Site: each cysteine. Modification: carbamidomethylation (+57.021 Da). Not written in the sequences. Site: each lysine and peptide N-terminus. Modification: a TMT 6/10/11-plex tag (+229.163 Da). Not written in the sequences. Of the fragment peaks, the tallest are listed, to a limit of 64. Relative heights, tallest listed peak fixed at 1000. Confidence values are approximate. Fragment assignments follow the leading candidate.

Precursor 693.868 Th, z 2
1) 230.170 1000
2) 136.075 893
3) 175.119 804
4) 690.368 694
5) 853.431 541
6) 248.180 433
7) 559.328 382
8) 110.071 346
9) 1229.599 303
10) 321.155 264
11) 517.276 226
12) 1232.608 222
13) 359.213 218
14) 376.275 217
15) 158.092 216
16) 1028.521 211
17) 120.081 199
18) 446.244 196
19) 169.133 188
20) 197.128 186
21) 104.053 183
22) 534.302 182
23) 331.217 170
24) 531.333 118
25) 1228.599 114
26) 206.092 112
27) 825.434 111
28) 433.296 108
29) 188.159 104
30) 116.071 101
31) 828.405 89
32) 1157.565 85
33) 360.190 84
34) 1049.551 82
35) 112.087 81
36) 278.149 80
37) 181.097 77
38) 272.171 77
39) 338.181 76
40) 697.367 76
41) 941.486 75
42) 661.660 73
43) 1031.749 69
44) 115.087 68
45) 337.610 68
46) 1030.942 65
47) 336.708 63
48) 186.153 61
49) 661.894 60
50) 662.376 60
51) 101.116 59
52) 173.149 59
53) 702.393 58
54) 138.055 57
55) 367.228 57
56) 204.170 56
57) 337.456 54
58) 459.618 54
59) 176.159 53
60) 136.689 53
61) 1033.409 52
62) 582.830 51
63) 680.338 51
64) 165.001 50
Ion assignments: 175.119 [y1], 338.181 [y2], 534.302 [y4], 697.367 [y5], 828.405 [y6], 941.486 [y7], 1028.521 [y8], 359.213 [b1], 446.244 [b2], 559.328 [b3], 690.368 [b4], 853.431 [b5], 1049.551 [b7], 158.092 [y1-17], 321.155 [y2-17], 517.276 [y4-17], 680.338 [y5-17], 331.217 [a1], 531.333 [a3], 662.376 [a4], 825.434 [a5], 169.133 [int PV-28], 197.128 [int PV], 360.190 [int YPV], 104.053 [imm M], 112.087 [imm R-17], 136.075 [imm Y], 230.170 [whole tag]
Peptide: ESLMYPVYR
Posterior probability: 99%
Next best: nothing close
Elemental formula: C61[13C]4H100N13[15N]O17S
Bond coverage: 7 of 8
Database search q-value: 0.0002
Protein match: Stromelysin-2 (Mmp10, O55123)
Residues: 233-241
Organism: Mus musculus
Neutral mass: 1385.721 Da

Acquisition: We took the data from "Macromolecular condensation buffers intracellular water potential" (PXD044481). The sample derives from Mus musculus. Recorded for this sample: material: primary lung fibroblasts; tmt channels: control, hypoosmotic, hyperosmotic, low temperature, high temperature (duplicates) mixed in one run. The proteins had been digested by trypsin. For these measurements the instrument was Q Exactive and fragmentation was done by HCD.